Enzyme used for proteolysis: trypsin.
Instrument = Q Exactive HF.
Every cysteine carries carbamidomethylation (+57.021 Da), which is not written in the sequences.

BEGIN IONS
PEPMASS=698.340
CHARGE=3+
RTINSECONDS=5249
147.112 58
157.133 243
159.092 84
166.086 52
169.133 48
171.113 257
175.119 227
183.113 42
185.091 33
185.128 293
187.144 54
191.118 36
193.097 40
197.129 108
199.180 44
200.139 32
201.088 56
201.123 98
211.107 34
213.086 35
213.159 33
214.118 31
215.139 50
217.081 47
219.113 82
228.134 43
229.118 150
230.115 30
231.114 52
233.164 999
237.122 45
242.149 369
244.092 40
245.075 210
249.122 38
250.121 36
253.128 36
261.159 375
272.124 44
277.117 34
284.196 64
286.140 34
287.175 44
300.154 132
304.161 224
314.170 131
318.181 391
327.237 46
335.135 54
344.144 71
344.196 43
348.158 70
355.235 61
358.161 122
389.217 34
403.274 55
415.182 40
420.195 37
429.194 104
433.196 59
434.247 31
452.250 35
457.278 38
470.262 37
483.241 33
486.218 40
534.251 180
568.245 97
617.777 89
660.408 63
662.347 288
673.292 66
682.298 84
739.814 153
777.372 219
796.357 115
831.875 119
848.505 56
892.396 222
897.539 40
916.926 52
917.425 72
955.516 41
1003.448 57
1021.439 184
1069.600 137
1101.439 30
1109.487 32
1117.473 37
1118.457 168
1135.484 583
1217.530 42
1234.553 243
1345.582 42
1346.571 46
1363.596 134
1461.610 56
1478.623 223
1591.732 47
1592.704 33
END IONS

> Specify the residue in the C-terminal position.
Arginine, i.e. R.

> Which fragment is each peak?
175.119 -> y1, 304.161 -> y2, 534.251 -> y4, 662.347 -> y5, 777.372 -> y6, 892.396 -> y7, 1021.439 -> y8, 1135.484 -> y9, 568.245 -> y9++, 1234.553 -> y10, 617.777 -> y10++, 1363.596 -> y11, 682.298 -> y11++, 1478.623 -> y12, 739.814 -> y12++, 796.357 -> y13++, 831.875 -> y14++, 916.926 -> y16++, 261.159 -> b2, 318.181 -> b3, 1117.473 -> y9-H2O, 1118.457 -> y9-NH3, 1217.530 -> y10-NH3, 1345.582 -> y11-H2O, 1346.571 -> y11-NH3, 673.292 -> y11-H2O++, 233.164 -> a2, 157.133 -> int LA-CO, 171.113 -> int LG, 185.128 -> int LA, 201.123 -> int LD-CO, 214.118 -> int VN, 217.081 -> int DE-CO, 229.118 -> int LD, 242.149 -> int GLA, 244.092 -> int NE, 245.075 -> int DE, 284.196 -> int LGL, 300.154 -> int ALD, 344.144 -> int DEV, 355.235 -> int LGLA, 358.161 -> int LDE, 429.194 -> int ALDE, 917.425 -> y16++ M+1

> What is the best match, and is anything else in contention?
FLGLALDEVNEDDKTEER (firm, 99%)

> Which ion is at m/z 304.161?
m/z 304.161 represents y2, namely the last 2 residues (ER), charge 1+.

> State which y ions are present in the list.
y1, y2, y4, y5, y6, y7, y8, y9, y10, y11, y12, y13, y14 and y16.

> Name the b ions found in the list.
b2 and b3.